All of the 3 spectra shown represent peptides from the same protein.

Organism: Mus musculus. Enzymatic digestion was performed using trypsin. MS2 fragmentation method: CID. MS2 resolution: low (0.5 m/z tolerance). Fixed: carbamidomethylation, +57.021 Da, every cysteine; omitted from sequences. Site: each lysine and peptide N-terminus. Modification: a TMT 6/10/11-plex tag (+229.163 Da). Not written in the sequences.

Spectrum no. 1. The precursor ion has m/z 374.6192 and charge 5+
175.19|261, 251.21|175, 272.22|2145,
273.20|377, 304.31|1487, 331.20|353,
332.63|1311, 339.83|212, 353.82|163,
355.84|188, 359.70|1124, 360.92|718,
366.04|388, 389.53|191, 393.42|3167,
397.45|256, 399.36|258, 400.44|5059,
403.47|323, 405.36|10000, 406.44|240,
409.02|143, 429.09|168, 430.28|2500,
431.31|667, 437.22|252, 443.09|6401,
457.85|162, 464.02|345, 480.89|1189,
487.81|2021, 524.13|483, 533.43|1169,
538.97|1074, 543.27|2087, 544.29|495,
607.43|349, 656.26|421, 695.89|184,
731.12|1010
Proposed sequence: TVILHDRPEVAHPR (prob. 99%)
Peak annotations: y1 175.19, y2 272.22, y7²⁺ 403.47, y9²⁺ 538.97, y9³⁺ 359.70, y10²⁺ 607.43, y10³⁺ 405.36, y11³⁺ 443.09, y12³⁺ 480.89, b1 331.20, b2 430.28, b3 543.27, b4 656.26, b5²⁺ 397.45, b11²⁺ 731.12, b11³⁺ 487.81, b2 iso1 431.31, b3 iso1 544.29

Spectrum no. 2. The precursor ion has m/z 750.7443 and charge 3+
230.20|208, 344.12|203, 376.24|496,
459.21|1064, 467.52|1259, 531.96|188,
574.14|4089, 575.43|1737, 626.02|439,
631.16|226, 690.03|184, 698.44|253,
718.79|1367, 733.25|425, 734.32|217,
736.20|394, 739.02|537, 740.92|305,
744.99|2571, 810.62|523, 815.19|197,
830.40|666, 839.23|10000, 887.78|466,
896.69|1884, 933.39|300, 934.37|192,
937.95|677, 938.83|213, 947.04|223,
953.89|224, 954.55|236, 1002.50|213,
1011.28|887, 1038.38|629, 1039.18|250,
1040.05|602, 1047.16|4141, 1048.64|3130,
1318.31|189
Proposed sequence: NDDGPSGQTSESLKK (prob. 99%)
Peak annotations: y1 376.24, y2 733.25, y4 933.39, y4²⁺ 467.52, y6²⁺ 575.43, y7²⁺ 626.02, y9²⁺ 718.79, y11²⁺ 810.62, y12²⁺ 839.23, y13²⁺ 896.69, y14²⁺ 953.89, b1 344.12, b2 459.21, b3 574.14, b4 631.16, b6 815.19, b14²⁺ 937.95, p-H2O³⁺ 744.99, y2 iso1 734.32, y4 iso1 934.37

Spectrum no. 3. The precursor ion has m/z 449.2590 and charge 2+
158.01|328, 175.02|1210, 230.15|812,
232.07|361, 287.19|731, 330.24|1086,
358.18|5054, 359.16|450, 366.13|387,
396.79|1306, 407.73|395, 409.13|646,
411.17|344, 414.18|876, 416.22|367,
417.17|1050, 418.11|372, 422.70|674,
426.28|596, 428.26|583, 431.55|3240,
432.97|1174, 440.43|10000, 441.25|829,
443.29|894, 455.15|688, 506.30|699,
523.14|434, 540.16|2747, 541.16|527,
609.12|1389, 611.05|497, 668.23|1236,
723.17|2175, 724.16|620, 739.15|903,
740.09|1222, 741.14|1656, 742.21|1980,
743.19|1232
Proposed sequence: GAPPGNR (prob. 95%)
Peak annotations: y1 175.02, y4 443.29, y5 540.16, b1 287.19, b2 358.18, b3 455.15, b5 609.12, b6 723.17, y1-NH3 158.01, y5-NH3 523.14, a2 330.24, p-H2O²⁺ 440.43, b2 iso1 359.16, y5 iso1 541.16, b6 iso1 724.16

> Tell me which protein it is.
SAFB-like transcription modulator (Sltm, Q8CH25).

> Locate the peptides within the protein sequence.
NDDGPSGQTSESLKK (527-541), TVILHDRPEVAHPR (852-865), GAPPGNR (912-918).

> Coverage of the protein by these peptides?
36 out of 1031 residues (3%).